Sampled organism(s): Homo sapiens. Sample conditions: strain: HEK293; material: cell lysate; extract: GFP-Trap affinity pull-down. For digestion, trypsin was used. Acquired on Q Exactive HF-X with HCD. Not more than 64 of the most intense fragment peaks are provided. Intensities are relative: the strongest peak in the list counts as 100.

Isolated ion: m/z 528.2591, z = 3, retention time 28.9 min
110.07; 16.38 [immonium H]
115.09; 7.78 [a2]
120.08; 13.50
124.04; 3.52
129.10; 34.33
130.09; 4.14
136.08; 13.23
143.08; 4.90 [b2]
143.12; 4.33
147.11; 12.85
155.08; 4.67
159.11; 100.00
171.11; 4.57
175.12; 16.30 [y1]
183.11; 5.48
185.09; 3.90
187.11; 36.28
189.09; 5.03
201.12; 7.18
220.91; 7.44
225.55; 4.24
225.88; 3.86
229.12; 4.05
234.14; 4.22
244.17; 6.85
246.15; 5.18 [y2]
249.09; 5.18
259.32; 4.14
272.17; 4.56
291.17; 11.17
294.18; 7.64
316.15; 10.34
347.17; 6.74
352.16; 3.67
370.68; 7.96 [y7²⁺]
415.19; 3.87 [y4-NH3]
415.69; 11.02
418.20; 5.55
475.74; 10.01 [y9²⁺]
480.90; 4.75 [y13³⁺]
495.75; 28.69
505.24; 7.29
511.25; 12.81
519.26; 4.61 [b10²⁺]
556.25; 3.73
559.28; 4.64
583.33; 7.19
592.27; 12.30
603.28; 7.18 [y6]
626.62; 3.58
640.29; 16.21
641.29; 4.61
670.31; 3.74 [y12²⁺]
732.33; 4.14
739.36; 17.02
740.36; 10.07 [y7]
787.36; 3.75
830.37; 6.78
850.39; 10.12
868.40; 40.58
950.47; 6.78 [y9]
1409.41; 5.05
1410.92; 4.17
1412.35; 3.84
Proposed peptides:
1. AATM[Oxidation]EIPIHGNGEAR - 0.99
Modified residues: oxidation on M4 | Theoretical neutral mass: 1581.7569 Da | Mass error: -0.9 ppm | Explained intensity: 17% | Bonds covered: 8 of 14 | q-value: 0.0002 | From protein: Arfaptin-2 (ARFIP2, P53365) | Protein positions: 9-23 | Observed mass: 1581.755 Da